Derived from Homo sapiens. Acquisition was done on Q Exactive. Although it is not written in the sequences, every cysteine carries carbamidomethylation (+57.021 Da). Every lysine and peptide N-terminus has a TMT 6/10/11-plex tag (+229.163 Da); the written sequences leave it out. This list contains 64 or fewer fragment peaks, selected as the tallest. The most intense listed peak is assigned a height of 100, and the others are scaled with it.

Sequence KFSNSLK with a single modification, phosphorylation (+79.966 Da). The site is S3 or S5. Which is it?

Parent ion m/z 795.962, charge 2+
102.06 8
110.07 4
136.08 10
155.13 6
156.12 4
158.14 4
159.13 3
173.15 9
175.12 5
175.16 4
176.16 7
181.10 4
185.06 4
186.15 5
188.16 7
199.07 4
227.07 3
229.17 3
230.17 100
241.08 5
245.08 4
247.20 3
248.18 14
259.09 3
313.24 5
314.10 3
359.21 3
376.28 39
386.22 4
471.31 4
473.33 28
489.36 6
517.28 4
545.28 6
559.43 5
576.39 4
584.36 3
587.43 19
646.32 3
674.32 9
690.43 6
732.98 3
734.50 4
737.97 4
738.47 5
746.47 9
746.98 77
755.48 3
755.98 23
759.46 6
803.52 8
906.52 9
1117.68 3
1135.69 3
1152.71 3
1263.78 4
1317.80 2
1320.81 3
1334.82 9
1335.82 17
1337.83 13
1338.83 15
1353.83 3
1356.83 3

KFS(ph)NSLK, with S3 as the site. When tested against y3 at 576.39 and y4 at 690.43, the placement at S3 holds and the placement at S5 does not.

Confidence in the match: secure, 99%
What each peak is: 230.17 = intact tag; 376.28 = y1; 489.36 = y2; 559.43 = a1; 576.39 = y3; 587.43 = b1; 690.43 = y4; 734.50 = b2; 746.98 = precursor-H3PO4++; 759.46 = y5-H3PO4; 803.52 = b3-H3PO4; 906.52 = y6-H3PO4; 1117.68 = b6-H3PO4